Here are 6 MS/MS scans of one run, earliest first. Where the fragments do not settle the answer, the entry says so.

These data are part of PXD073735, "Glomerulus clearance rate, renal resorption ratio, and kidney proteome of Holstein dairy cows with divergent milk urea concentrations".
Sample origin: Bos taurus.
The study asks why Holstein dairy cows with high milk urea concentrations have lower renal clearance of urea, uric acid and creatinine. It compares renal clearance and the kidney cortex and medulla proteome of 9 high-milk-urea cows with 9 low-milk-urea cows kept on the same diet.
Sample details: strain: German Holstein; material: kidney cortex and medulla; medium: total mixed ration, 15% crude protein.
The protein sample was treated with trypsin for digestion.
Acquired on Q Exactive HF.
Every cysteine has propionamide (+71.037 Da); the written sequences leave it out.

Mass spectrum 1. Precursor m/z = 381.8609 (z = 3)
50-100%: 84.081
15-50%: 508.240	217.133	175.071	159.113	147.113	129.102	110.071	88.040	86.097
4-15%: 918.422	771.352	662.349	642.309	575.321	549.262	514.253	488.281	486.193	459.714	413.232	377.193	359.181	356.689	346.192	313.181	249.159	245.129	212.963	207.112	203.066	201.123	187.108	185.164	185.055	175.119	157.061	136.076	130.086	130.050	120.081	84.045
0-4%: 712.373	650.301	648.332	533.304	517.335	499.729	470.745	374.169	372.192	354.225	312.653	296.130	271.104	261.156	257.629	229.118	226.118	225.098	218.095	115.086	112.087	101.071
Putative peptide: KPFEQHW[Oxidation]R
Estimated probability: 0.75
Annotated peaks: immonium E-H2O at 84.045; immonium K-NH3 at 84.081; immonium Q at 101.071; immonium H at 110.071; immonium R-NH3 at 112.087; immonium F at 120.081; y(1)+ at 175.119; y(3)++ at 257.629; y(2)-H2O+ at 359.181; y(2)+ at 377.193; y(6)++ at 459.714; y(7)-NH3++ at 499.729; y(7)++ at 508.240; y(3)+ at 514.253; y(4)+ at 642.309; y(5)+ at 771.352; y(6)+ at 918.422

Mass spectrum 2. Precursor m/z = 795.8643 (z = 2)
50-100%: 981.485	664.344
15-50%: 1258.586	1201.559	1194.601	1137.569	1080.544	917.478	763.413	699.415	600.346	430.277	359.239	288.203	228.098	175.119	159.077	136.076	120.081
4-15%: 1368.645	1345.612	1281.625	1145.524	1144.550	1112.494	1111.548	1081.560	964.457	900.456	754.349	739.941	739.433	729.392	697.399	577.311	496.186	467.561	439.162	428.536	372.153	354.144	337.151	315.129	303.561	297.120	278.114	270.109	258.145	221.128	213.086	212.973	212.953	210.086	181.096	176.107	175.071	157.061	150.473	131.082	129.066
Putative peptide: ASSSGGYW[Dioxidation]VSM[Oxidation]AAIR
Estimated probability: 0.90
Mods: dioxidation on W8 and oxidation on M11
Matched intensity: 73%
Bonds covered: 13 of 14
Source protein: Adipocyte plasma membrane-associated protein (APMAP, Q3T0E5)
Annotated peaks: a(2)+ at 131.082; immonium Y at 136.076; int(SS-H2O) at 157.061; b(2)+ at 159.077; int(SS) at 175.071; y(1)+ at 175.119; b(3)-H2O+ at 228.098; int(GGY) at 278.114; y(2)+ at 288.203; b(4)-H2O+ at 315.129; y(3)+ at 359.239; b(5)-H2O+ at 372.153; y(4)+ at 430.277; int(GYW[Dioxidation]) at 439.162; int(GGYW[Dioxidation]) at 496.186; y(5)+ at 577.311; y(6)-CH4SO+ at 600.346; y(6)+ at 664.344; y(7)-CH4SO+ at 699.415; y(7)+ at 763.413; y(8)-CH4SO+ at 917.478; y(8)-NH3+ at 964.457; y(8)+ at 981.485; y(9)-CH4SO+ at 1080.544; y(10)-CH4SO+ at 1137.569; y(9)+ at 1144.550; y(10)+ at 1201.559; y(11)+ at 1258.586; y(12)-CH4SO+ at 1281.625; y(12)+ at 1345.612; y(13)-CH4SO+ at 1368.645

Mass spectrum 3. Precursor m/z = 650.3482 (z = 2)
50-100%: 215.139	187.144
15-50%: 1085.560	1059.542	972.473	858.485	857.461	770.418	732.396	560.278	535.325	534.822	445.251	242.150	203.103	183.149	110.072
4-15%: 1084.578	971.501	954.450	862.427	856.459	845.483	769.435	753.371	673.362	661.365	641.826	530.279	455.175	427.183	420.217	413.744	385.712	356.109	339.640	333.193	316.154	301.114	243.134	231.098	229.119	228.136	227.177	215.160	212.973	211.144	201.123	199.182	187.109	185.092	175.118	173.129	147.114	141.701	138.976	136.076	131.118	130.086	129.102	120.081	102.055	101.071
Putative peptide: TLIDSPLN[Deamidated]GNVR
Estimated probability: 0.99
Mods: deamidation on N8
Matched intensity: 47%
Bonds covered: 7 of 11
Source protein: Vascular cell adhesion protein 1 (VCAM1, Q9GKR3)
Annotated peaks: y(1)+ at 175.118; int(PL-CO) at 183.149; int(SP) at 185.092; a(2)+ at 187.144; int(LI-CO) at 199.182; int(ID-CO) at 201.123; int(PL) at 211.144; b(2)+ at 215.139; int(LI) at 227.177; int(ID) at 229.119; y(7)++ at 385.712; y(8)-H2O++ at 420.217; y(4)+ at 445.251; b(5)+ at 530.279; y(5)+ at 560.278; y(6)+ at 673.362; y(7)+ at 770.418; y(9)+ at 972.473; y(10)+ at 1085.560

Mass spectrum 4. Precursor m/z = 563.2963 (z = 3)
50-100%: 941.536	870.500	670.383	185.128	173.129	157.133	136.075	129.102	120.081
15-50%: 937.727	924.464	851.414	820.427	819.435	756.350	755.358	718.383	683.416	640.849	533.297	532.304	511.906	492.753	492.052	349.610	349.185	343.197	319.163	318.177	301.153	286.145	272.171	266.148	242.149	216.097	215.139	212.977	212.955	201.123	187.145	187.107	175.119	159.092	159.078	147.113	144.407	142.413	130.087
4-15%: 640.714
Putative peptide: VSSDPPATITWTLNGK at M+1
Estimated probability: 0.90
Mods: none
Matched intensity: 25%
Bonds covered: 7 of 15
Source protein: Myosin light chain kinase, smooth muscle (MYLK, Q28824)
Annotated peaks: y(1)-H2O+ at 129.102; y(1)-NH3+ at 130.087; y(1)+ at 147.113; immonium W at 159.092; b(2)+ at 187.107; int(PPA) at 266.148; y(3)-NH3+ at 301.153; y(3)+ at 318.177; y(5)+ at 532.304; y(12)-H2O++ at 640.849; y(6)+ at 718.383; b(8)+ at 755.358; y(7)+ at 819.435

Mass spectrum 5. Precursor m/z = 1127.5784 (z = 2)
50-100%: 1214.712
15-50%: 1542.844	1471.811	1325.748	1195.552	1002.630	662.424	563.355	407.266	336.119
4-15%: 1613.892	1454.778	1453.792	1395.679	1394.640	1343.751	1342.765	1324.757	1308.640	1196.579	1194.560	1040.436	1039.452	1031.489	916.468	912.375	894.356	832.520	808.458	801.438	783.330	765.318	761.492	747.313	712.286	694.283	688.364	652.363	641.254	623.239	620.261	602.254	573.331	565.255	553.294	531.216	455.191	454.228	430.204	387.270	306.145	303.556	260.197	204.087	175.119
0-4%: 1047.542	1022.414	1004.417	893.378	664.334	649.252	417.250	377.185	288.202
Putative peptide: YGDFGTAAQ[Deamidated]QPDGLAVVGVFLK
Estimated probability: 0.90
Close rivals: YGDFGTAAQQ[Deamidated]PDGLAVVGVFLK (prob. 0.05)
Positional isomers that this scan does not fully resolve.
Mods: deamidation on Q9
Matched intensity: 69%
Bonds covered: 13 of 21
Source protein: Carbonic anhydrase 2 (CA2, P00921)
Annotated peaks (best match): y(2)+ at 260.197; int(FGT) at 306.145; b(3)+ at 336.119; int(FGTA) at 377.185; y(3)+ at 407.266; int(GVFL) at 417.250; int(PDGLA) at 454.228; int(PDGLAV) at 553.294; y(5)+ at 563.355; b(6)-H2O+ at 623.239; b(6)+ at 641.254; y(6)+ at 662.424; b(7)-H2O+ at 694.283; b(7)+ at 712.286; y(7)+ at 761.492; b(8)-H2O+ at 765.318; b(8)+ at 783.330; y(8)+ at 832.520; b(9)-H2O+ at 894.356; b(9)+ at 912.375; y(10)+ at 1002.630; b(10)-H2O+ at 1022.414; b(10)+ at 1040.436; y(12)+ at 1214.712; y(13)-H2O+ at 1324.757; y(13)-NH3+ at 1325.748; y(13)+ at 1342.765; y(14)-H2O+ at 1453.792; y(14)-NH3+ at 1454.778; y(14)+ at 1471.811; y(15)+ at 1542.844; y(16)+ at 1613.892

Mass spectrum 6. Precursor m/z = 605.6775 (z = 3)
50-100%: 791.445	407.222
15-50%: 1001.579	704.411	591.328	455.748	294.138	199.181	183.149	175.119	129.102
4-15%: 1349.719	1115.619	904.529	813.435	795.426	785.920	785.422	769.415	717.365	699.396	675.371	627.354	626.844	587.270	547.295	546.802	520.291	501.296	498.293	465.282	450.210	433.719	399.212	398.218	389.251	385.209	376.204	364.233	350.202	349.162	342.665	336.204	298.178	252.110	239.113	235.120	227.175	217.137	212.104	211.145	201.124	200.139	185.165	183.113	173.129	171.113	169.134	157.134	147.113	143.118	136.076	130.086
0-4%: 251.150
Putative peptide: LLHTPHNPISLAMTLR at M+1
Estimated probability: 0.99
Mods: none
Matched intensity: 75%
Bonds covered: 13 of 15
Source protein: O-phosphoseryl-tRNA(Sec) selenium transferase (SEPSECS, E1BPY3)
Annotated peaks: int(IS-CO) at 173.129; y(1)+ at 175.119; int(IS-H2O) at 183.113; int(PI-CO) at 183.149; a(2)+ at 199.181; int(IS) at 201.124; int(PI) at 211.145; int(NP) at 212.104; b(2)+ at 227.175; int(PH) at 235.120; int(HT) at 239.113; int(LH) at 251.150; int(HN) at 252.110; int(PIS) at 298.178; int(PHN) at 349.162; b(6)++ at 350.202; b(3)+ at 364.233; y(3)+ at 389.251; b(7)-H2O++ at 398.218; b(7)++ at 407.222; int(TPHN) at 450.210; b(8)++ at 455.748; b(4)+ at 465.282; y(9)++ at 501.296; y(4)+ at 520.291; b(10)-H2O++ at 546.802; b(10)-NH3++ at 547.295; y(5)+ at 591.328; y(11)++ at 626.844; y(12)++ at 675.371; b(6)+ at 699.396; y(6)+ at 704.411; y(14)-H2O++ at 785.422; y(14)-H2O++ 13C at 785.920; y(7)+ at 791.445; b(7)-H2O+ at 795.426; b(7)+ at 813.435; y(8)+ at 904.529; y(9)+ at 1001.579; y(10)+ at 1115.619